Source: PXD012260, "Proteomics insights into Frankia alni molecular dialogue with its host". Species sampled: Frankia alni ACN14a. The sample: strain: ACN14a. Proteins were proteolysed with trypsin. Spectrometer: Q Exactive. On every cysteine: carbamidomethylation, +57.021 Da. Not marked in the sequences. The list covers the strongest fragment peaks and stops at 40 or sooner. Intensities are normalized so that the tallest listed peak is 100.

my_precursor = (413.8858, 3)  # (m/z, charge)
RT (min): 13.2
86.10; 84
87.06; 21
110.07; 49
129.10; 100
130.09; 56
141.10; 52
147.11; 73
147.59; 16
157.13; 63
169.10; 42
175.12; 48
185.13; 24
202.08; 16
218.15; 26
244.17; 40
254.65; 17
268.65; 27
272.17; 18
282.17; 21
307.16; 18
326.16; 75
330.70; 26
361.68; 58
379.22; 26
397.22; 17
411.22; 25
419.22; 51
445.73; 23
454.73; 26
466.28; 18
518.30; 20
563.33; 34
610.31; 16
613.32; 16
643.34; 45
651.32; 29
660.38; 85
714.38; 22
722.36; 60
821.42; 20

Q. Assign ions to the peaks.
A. 86.10: imm(L/I), 87.06: imm(N), 110.07: imm(H), 129.10: y1-H2O+, 130.09: y1-NH3+, 147.11: y1+, 147.59: b2++, 202.08: internal SN, 218.15: y2+, 268.65: b4++, 326.16: b5++, 361.68: b6++, 411.22: b7++, 419.22: y4+, 445.73: b8-H2O++, 454.73: b8++, 518.30: y5+, 651.32: b5+, 722.36: b6+, 821.42: b7+

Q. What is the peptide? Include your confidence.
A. HRIEDAVSNAK, very strong